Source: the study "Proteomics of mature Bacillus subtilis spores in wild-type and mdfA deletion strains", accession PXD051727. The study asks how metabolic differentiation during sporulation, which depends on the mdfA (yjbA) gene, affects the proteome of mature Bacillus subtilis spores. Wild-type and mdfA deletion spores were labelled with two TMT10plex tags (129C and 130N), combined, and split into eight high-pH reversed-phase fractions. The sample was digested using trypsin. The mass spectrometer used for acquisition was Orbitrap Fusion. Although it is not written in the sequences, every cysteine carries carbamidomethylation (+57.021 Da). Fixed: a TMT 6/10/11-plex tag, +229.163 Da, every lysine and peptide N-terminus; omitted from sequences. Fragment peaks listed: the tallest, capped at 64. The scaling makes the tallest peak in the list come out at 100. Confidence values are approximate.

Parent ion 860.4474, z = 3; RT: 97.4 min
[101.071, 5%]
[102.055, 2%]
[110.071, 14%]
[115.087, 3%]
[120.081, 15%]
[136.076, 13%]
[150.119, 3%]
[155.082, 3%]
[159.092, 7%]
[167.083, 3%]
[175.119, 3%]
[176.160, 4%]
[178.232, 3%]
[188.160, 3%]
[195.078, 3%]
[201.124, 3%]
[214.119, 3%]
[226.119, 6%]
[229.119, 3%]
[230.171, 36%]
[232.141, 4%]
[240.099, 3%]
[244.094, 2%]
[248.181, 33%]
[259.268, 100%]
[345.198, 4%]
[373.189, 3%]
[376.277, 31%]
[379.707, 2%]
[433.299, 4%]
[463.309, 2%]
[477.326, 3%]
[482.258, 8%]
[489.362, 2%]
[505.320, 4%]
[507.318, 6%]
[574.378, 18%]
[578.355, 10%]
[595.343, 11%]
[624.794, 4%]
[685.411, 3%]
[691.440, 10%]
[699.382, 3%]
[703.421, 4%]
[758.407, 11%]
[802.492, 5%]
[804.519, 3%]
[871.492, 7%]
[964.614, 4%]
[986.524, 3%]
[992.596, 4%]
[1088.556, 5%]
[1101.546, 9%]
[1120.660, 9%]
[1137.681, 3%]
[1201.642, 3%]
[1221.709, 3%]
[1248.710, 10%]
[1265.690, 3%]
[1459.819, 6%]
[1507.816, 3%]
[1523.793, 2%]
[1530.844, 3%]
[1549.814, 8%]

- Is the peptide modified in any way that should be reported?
  Yes. What should be reported: deamidation on N6 and oxidation on M8.

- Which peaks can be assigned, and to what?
  376.277	y1
507.318	y2
578.355	y3
691.440	y4
804.519	y5
345.198	b1
482.258	b2
595.343	b3
758.407	b4
379.707	b4 2+
871.492	b5
986.524	b6
1101.546	b7
624.794	b8 2+
110.071	imm. H
136.076	imm. Y
159.092	imm. W
230.171	cleaved tag

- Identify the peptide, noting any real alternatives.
  DHLYLN[Deamidated]DM[Oxidation]LNWNLLAMK - 0.98

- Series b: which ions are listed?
  b1, b2, b3, b4, b5, b6, b7 and b8.